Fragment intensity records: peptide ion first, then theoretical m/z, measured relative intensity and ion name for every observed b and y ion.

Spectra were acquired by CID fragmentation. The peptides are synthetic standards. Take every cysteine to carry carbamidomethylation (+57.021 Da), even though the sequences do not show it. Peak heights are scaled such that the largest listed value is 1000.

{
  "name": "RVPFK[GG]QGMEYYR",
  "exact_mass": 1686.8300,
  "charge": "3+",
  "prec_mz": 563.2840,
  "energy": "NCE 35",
  "productMz": [169.595,175.119,256.177,315.648,338.182,353.230,371.722,381.168,409.679,435.751,464.262,473.708,500.298,501.246,529.782,594.303,630.288,668.311,675.835,716.838,742.436,757.366,761.329,766.372,818.350,870.494,927.516,946.409],
  "intensity": [10,30,430,10,150,30,260,30,20,230,170,110,550,540,140,230,540,20,80,340,170,40,260,20,1000,30,20,260],
  "label": ["y2²⁺","y1","b2","y4²⁺","y2","b3","b5²⁺","y5²⁺","y6²⁺","b6²⁺","b7²⁺","y7²⁺","b4","y3","b8²⁺","b9²⁺","y4","y9²⁺","b10²⁺","y10²⁺","b5","b11²⁺","y5","y11²⁺","y6","b6","b7","y7"]
}

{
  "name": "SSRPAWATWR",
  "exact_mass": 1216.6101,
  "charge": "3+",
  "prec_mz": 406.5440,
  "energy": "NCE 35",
  "productMz": [175.071,231.627,250.135,267.145,343.174,360.185,361.198,378.693,429.217,462.246,499.262,522.257,533.283,565.796,685.342,756.379],
  "intensity": [87,174,43,217,783,217,304,1000,304,870,217,217,522,43,217,87],
  "label": ["b2","y3²⁺","b5²⁺","y4²⁺","b6²⁺","y5²⁺","y2","b7²⁺","b8²⁺","y3","b5","b9²⁺","y4","y9²⁺","b6","b7"]
}

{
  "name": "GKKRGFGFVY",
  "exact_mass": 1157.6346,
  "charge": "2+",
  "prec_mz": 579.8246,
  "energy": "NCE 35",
  "productMz": [281.150,439.753,470.320,487.266,489.288,674.410,731.431,845.430,878.500,973.525,977.568],
  "intensity": [20,130,10,20,1000,30,30,20,70,30,30],
  "label": ["y2","b8²⁺","b4","y8²⁺","b9²⁺","b6","b7","y7","b8","y8","b9"]
}

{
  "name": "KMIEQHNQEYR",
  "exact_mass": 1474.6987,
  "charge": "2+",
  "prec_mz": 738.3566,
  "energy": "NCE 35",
  "productMz": [260.143,338.182,355.167,373.227,423.696,467.225,502.269,552.247,569.769,595.283,608.789,630.328,674.309,709.326,767.387,846.385,881.430,974.444,1009.488,1103.486,1138.531,1216.571,1301.594,1347.611],
  "intensity": [24,762,119,119,95,167,119,119,95,428,619,310,643,786,167,1000,262,952,95,833,476,333,143,95],
  "label": ["b2","y2","y5²⁺","b3","y6²⁺","y3","b4","y8²⁺","b9²⁺","y4","y9²⁺","b5","y10²⁺","y5","b6","y6","b7","y7","b8","y8","b9","y9","b10","y10"]
}

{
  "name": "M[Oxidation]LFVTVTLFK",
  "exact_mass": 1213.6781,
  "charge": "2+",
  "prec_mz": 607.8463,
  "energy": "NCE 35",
  "productMz": [261.127,294.181,407.265,408.195,477.787,507.264,508.313,534.329,707.380,708.429,807.497,808.427,921.511,954.566,1067.650,1068.580],
  "intensity": [350,50,40,490,20,150,180,20,40,520,850,330,10,1000,50,50],
  "label": ["b2","y2","y3","b3","y8²⁺","b4","y4","y9²⁺","b6","y6","y7","b7","b8","y8","y9","b9"]
}

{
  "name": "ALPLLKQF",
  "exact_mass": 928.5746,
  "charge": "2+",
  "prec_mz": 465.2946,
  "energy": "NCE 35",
  "productMz": [166.086,185.128,282.181,294.145,373.234,382.755,395.265,422.240,508.349,636.444,745.461,764.503],
  "intensity": [30,50,20,20,1000,30,20,40,30,20,160,50],
  "label": ["y1","b2","b3","y2","y6²⁺","b7²⁺","b4","y3","b5","b6","y6","b7"]
}

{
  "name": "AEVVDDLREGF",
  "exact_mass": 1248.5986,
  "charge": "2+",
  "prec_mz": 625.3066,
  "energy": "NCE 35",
  "productMz": [201.087,223.108,300.155,352.150,399.224,426.198,449.735,475.733,508.251,514.251,525.267,542.767,589.788,621.336,736.362,742.362,851.389,898.463,950.458,1027.505,1049.526,1084.527],
  "intensity": [160,40,420,90,260,40,10,80,370,170,600,380,160,40,300,240,1000,410,730,130,350,170],
  "label": ["b2","y2","b3","y3","b4","y7²⁺","b8²⁺","y8²⁺","y4","b5","y9²⁺","b10²⁺","y10²⁺","y5","y6","b7","y7","b8","y8","b9","y9","b10"]
}